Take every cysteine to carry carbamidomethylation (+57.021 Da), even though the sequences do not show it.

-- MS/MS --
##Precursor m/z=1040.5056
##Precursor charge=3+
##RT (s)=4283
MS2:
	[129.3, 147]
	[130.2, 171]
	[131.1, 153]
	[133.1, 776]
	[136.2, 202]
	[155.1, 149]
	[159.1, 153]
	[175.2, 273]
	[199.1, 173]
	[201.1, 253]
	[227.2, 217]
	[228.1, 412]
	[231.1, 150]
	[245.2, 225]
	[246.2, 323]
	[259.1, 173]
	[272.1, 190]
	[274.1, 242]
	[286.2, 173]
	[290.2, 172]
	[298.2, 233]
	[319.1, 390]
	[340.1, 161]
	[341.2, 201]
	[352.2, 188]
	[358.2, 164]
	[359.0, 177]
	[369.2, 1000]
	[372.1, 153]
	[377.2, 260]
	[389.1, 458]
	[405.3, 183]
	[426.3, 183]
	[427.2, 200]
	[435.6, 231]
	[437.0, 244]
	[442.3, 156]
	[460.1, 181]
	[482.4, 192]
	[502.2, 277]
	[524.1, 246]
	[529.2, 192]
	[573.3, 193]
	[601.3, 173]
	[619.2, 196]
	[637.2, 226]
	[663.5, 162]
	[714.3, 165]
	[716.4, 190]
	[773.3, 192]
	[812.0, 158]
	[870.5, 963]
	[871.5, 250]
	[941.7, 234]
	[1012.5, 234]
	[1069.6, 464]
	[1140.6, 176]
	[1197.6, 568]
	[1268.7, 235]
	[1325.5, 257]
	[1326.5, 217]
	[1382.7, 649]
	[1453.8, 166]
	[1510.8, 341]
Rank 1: SACLDELSCEFLLAGAGGAGAGAAPGPHLPPR
Assignment confidence: 99%
Chemical formula: C134H211N39O43S2
Precursor error: -0.5 ppm
Cleavages seen: 21 of 31
Protein: Ubiquitin-conjugating enzyme E2 Q1 (UBE2Q1, Q7Z7E8)
Position in protein: 63-94
Measured neutral mass: 3118.495 Da
Specificity: one end was not made by the enzyme
Residues whose order the peaks leave open: S1-A2, L4-D5, E6-A14
Peak annotations:
b2: 159.1
y1: 175.2
y2: 272.1
b5 2+: 274.1
b3: 319.1
y3-NH3: 352.2
y3: 369.2
y4: 482.4
b5-H2O: 529.2
y5-H2O: 601.3
y5: 619.2
y15 2+: 663.5
y6: 716.4
y7: 773.3
y8: 870.5
y8 13C: 871.5
y9: 941.7
y10: 1012.5
y11: 1069.6
y12: 1140.6
y13: 1197.6
y14: 1268.7
y16: 1382.7
y17: 1453.8
y18: 1510.8

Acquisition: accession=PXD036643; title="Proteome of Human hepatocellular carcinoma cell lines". Source species: Homo sapiens. Experimental condition: run type: fraction series; strain: HCCLM3; material: cultured cells; health: hepatocellular carcinoma; medium: DMEM with 10% fetal bovine serum; extract: whole-cell lysate tryptic peptides, high-pH reversed-phase fractionated; fraction: 5. Peptides were generated by digestion with trypsin. Recorded with HCD fragmentation (instrument: Q Exactive HF). Fragment masses are of low resolution, good to about 0.5 m/z.